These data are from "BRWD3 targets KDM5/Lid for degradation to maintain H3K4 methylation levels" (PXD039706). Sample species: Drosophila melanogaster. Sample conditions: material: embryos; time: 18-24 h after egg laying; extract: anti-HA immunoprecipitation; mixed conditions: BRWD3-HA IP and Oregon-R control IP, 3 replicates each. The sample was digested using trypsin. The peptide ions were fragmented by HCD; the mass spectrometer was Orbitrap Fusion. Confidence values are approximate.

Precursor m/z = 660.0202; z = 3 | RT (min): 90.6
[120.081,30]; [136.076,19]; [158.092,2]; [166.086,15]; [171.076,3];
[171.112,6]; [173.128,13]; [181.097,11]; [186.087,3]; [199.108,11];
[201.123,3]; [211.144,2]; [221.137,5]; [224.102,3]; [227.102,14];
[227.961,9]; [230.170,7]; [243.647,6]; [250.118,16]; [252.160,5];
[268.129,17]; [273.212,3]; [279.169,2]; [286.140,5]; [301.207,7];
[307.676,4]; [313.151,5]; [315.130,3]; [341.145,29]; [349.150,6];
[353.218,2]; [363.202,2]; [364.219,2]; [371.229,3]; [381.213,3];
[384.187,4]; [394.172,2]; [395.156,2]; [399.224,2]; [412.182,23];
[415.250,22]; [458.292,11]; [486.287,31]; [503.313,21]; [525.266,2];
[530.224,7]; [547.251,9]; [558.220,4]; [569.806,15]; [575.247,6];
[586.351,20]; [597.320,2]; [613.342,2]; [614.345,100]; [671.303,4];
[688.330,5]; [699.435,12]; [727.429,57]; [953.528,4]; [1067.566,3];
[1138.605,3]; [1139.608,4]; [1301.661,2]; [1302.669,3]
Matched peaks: {"immonium F": 120.081, "immonium Y": 136.076, "internal NA-28": 158.092, "y1": 166.086, "internal PT-28": 171.112, "internal SI-28": 173.128, "internal PT-18": 181.097, "internal NA": 186.087, "internal PT": 199.108, "internal SI": 201.123, "internal IP": 211.144, "internal PE": 227.102, "intact tag": 230.170, "internal PTS-18": 268.129, "a1": 273.212, "y2": 279.169, "internal PTS": 286.140, "b1": 301.207, "internal ENA": 315.130, "internal PEN": 341.145, "internal NAY": 349.150, "internal LPTS": 399.224, "internal PENA": 412.182, "b2": 415.250, "a3": 458.292, "b3": 486.287, "internal PENAY": 575.247, "a4": 586.351, "b4-17": 597.320, "b4": 614.345, "internal PENAYL": 688.330, "a5": 699.435, "b5": 727.429, "b7": 953.528, "b8": 1067.566, "b9": 1138.605, "b9 iso1": 1139.608, "b10": 1301.661, "b10 iso1": 1302.669}
Call: (tmt)-ANAQIPENAYLPTSIF
Estimated confidence: secure
Mods: a TMT 6/10/11-plex tag on the N-terminus; Chemical formula: C88[13C]4H141N20[15N]O27; Monoisotopic mass: 1977.0410 Da; Intensity explained: 79%; Neutral mass: 1977.039 Da; Peptide ends: one end was not made by the enzyme